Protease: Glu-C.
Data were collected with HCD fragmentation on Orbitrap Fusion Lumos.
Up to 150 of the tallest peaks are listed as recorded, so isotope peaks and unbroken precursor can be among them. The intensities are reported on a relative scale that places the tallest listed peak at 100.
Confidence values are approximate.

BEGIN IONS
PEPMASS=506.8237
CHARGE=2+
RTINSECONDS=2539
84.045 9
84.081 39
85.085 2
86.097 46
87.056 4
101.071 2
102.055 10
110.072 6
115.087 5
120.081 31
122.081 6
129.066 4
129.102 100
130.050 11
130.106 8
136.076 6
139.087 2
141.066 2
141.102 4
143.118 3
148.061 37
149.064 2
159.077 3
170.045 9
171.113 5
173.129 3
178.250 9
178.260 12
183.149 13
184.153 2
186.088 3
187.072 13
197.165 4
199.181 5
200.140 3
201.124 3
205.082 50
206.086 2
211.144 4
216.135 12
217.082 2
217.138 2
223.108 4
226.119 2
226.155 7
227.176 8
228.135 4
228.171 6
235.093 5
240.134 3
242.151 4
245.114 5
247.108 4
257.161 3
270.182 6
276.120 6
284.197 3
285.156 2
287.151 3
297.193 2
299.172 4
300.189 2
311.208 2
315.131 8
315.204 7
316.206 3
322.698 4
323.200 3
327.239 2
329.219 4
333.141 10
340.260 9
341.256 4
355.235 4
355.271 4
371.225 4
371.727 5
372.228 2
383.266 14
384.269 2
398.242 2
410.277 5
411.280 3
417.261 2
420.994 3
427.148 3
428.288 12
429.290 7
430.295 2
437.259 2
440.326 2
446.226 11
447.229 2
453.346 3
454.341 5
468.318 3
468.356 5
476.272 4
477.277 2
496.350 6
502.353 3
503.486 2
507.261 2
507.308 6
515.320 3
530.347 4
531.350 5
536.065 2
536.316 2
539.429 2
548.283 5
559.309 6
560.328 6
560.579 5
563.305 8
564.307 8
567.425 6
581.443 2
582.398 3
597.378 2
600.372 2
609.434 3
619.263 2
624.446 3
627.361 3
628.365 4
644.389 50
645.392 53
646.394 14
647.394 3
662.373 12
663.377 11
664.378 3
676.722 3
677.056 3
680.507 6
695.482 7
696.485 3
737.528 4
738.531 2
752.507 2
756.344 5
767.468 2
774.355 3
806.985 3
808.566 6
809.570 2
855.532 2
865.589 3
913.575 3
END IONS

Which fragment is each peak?
y1 +E (148.061), y2 +G (205.082), y3 +A (276.120), y4 +G (333.141), y5 +L (446.226), y6 +L (559.309), y9 +KLL (913.575), b2 +VK (228.171), b3 +L (341.256), b4 +L (454.341), b5 +L (567.425), b6 +L (680.507), b7 +G (737.528), b8 +A (808.566), b9 +G (865.589), y1-H2O (130.050), y2-H2O (187.072), y4-H2O (315.131), y8-H2O (767.468), b2-NH3 (211.144), a5 (539.429), int GAG (186.088), int LGA (242.151), int LLG (284.197), int LGAG (299.172), int LLL (340.260), int LLGA (355.235), int KLL (355.271), int LLLL (453.346), int KLLL (468.356), imm(E-H2O) (84.045), imm(K-NH3) (84.081), imm(L/I) (86.097), imm(E) (102.055), imm(K-NH3) 13C (85.085), y1 13C (149.064), y2 13C (206.086), y5 13C (447.229), b7 13C (738.531), b8 13C (809.570)

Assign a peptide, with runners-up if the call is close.
VKLLLLGAGE
Reliability: secure, 98%